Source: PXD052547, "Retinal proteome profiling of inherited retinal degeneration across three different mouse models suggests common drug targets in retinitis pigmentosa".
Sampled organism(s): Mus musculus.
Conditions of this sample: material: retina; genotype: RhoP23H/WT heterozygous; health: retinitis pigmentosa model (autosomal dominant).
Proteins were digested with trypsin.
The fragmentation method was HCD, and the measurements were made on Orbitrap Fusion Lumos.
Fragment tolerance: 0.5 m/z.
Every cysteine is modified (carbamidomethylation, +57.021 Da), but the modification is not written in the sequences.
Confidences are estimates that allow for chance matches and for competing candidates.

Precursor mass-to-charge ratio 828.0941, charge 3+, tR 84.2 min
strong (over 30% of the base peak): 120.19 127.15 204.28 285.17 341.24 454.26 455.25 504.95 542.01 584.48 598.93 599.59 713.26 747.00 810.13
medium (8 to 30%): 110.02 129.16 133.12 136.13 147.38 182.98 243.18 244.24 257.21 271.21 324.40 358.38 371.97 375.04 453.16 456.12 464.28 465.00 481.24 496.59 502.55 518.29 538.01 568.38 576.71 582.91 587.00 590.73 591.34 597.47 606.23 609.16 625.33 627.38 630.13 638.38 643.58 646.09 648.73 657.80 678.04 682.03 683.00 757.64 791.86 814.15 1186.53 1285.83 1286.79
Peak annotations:
110.02	Imm-H
120.19	Imm-F
129.16	y(1)-H2O
204.28	y(2)
257.21	a(2)
285.17	b(2)
341.24	y(3)
454.26	y(4)
464.28	b(8)²⁺
599.59	b(10)²⁺
643.58	y(11)²⁺
648.73	b(11)²⁺
713.26	b(6)
1186.53	y(10)
1285.83	y(11)
First choice: HFSPEDLTVK[Carbamyl]VLEDFVEIHGK
Estimated probability: 85%
PTMs: carbamylation on K10
Mass error: +2.6 ppm
Stretches of unproven order: H1-F2, S3-D6, L7-T8, V9-K10, L12-E17, G20-K21